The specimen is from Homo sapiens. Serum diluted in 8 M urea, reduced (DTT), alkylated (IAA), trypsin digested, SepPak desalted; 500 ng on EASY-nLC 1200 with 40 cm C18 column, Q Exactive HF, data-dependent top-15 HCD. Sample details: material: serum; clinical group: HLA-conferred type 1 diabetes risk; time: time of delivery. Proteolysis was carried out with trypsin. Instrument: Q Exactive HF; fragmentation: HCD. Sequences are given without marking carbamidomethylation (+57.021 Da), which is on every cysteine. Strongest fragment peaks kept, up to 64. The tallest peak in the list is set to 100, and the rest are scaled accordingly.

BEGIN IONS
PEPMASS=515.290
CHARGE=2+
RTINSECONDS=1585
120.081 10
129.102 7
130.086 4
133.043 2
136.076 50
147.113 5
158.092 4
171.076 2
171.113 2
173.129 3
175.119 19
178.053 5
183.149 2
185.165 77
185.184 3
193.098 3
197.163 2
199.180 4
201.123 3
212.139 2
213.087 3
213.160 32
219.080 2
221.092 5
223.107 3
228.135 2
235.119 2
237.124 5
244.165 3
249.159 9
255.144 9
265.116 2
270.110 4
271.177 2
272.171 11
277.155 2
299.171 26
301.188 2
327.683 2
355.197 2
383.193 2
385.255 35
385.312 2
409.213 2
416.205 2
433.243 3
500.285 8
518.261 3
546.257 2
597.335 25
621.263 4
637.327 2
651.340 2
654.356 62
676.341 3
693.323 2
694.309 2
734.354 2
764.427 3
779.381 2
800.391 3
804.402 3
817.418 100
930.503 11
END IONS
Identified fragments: 175.119 = y1 +R, 272.171 = y2 +P, 385.255 = y3 +L, 500.285 = y4 +D, 597.335 = y5 +P, 299.171 = y5(2+), 654.356 = y6 +G, 327.683 = y6(2+), 817.418 = y7 +Y, 409.213 = y7(2+), 930.503 = y8 +L, 213.160 = b2 +VL, 433.243 = b4 +YG, 158.092 = y1-NH3, 255.144 = y2-NH3, 637.327 = y6-NH3, 800.391 = y7-NH3, 185.165 = a2, 193.098 = int. YG-CO, 213.087 = int. PD, 221.092 = int. YG, 249.159 = int. LY-CO, 270.110 = int. GPD, 277.155 = int. LY, 383.193 = int. GPDL, 136.076 = immonium Y
Leading candidate: VLYGPDLPR (very strong)
PTMs: none | Formula: C48H76N12O13 | Theoretical neutral mass: 1028.5655 Da | Matched intensity: 82% | Cleavages seen: 8 of 8 | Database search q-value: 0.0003 | Peptide ends: one end was not made by the enzyme